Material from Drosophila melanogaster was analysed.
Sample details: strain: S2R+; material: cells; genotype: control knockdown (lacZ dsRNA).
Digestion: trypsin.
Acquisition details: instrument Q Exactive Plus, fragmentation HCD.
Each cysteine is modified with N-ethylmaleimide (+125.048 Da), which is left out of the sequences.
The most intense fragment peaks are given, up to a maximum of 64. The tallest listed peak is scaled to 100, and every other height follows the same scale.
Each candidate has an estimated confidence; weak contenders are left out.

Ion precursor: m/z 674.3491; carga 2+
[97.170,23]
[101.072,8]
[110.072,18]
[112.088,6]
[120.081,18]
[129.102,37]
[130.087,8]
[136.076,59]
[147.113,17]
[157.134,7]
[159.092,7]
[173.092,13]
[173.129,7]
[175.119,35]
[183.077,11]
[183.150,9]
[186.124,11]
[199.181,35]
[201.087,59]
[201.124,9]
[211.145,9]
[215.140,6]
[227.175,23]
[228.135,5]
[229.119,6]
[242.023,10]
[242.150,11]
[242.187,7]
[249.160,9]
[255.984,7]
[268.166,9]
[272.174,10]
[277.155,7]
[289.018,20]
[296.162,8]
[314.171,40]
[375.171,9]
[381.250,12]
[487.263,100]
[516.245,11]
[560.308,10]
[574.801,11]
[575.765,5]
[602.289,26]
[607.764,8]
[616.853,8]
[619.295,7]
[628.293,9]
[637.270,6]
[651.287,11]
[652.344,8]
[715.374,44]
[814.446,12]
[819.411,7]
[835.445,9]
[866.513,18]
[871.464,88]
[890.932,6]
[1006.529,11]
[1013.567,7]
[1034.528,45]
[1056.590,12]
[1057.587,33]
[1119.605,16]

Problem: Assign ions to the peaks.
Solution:
  487.26 y4
  871.46 y8
  201.09 b2
  136.08 Y immonium
  1034.53 y9
  715.37 y6
  314.17 b3
  175.12 y1
  602.29 y5
  173.09 a2
  814.45 y7
  183.08 b2-H2O
  516.25 b5-H2O
  201.12 int LD-CO
  249.16 int LY-CO
  296.16 b3-H2O
  277.16 int LY
  112.09 R-NH3 immonium
  229.12 int LD

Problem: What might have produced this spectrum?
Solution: EALYGVLDPNTR
Match confidence: 99%